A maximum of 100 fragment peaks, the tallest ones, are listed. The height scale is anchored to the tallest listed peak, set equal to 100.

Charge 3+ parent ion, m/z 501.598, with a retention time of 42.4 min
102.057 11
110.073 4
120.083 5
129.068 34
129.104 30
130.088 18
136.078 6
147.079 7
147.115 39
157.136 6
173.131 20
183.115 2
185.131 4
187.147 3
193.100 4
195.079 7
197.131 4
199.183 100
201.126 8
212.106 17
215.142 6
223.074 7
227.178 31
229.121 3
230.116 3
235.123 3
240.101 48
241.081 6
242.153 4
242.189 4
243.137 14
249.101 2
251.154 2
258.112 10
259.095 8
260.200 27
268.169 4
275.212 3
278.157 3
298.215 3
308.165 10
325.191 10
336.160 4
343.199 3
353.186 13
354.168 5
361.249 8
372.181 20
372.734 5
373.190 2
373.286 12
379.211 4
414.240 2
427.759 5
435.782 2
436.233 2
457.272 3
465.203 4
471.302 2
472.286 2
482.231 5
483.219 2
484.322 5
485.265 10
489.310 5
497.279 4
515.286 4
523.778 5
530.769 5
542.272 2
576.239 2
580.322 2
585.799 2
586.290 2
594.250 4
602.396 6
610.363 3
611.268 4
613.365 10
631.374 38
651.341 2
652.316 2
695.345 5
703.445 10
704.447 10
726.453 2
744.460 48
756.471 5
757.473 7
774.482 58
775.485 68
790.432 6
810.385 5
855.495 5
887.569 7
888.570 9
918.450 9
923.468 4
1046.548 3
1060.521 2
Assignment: IDDIKGATFTYMK, probability 90%
Modifications: none; Formula: C68H107N15O21S; Explained intensity: 14%; Cleavages seen: 8 of 12; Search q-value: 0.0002
Fragment annotation:
- y1, 147.12
- y2, 278.16
- y4, 542.27
- y8, 918.45
- y9, 1046.55
- y9 2+, 523.78
- y10 2+, 580.32
- y12 2+, 695.35
- b2, 229.12
- y1-H2O, 129.10
- y1-NH3, 130.09
- a2, 201.13
- immonium F, 120.08
- immonium Y, 136.08
Likely also present: IIATIQTLK [z=2] - b2 227.18, y2 260.20, b3 298.22, y3 361.25, y4 489.31, y5 602.40, y6 703.45, y7 774.48, y8 887.57

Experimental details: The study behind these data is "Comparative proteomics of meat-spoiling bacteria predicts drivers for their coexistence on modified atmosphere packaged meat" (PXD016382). Recorded for this sample: material: bacterial cells; medium: meat simulation medium; time: exponential growth phase. The peptides come from proteins digested with trypsin. Acquisition details: instrument Q Exactive HF-X, fragmentation HCD.